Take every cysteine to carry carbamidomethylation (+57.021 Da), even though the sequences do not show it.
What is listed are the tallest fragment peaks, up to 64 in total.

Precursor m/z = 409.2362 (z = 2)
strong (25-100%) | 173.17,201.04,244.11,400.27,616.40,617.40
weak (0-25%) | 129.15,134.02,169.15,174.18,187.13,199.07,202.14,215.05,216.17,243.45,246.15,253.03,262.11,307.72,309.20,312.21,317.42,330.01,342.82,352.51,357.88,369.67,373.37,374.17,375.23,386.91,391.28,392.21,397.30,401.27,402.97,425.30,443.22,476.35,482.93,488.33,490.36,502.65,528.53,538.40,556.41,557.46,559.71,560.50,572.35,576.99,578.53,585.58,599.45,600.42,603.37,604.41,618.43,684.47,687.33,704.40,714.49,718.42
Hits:
1. LSELIKD | very strong
Chemical formula: C36H64N8O13
Calculated monoisotopic mass: 816.4593 Da
Error: -1.8 ppm
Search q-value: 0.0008
Protein: Putative pre-16S rRNA nuclease (yrrK, O34634)
Residues: 45-51
Peptide ends: one end was not made by the enzyme
Residues the ladder does not order: none
Ions assigned:
- y1 +D, 134.02
- y2 +K, 262.11
- y3 +I, 375.23
- y4 +L, 488.33
- y5 +E, 617.40
- y6 +S, 704.40
- b2 +LS, 201.04
- b4 +EL, 443.22
- b5 +I, 556.41
- b6 +K, 684.47
- y2-H2O, 244.11
- y5-H2O, 599.45
- y6-NH3, 687.33
- b3-H2O, 312.21
- b4-H2O, 425.30
- b5-H2O, 538.40
- a2, 173.17
- parent-H2O^2, 400.27
- b5 13C, 557.46
- y5 13C, 618.43

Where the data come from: Source species: Bacillus subtilis subsp. subtilis str. 168. The proteins had been digested by trypsin. Frag. method: CID. Fragment masses are of low resolution, good to about 0.5 m/z.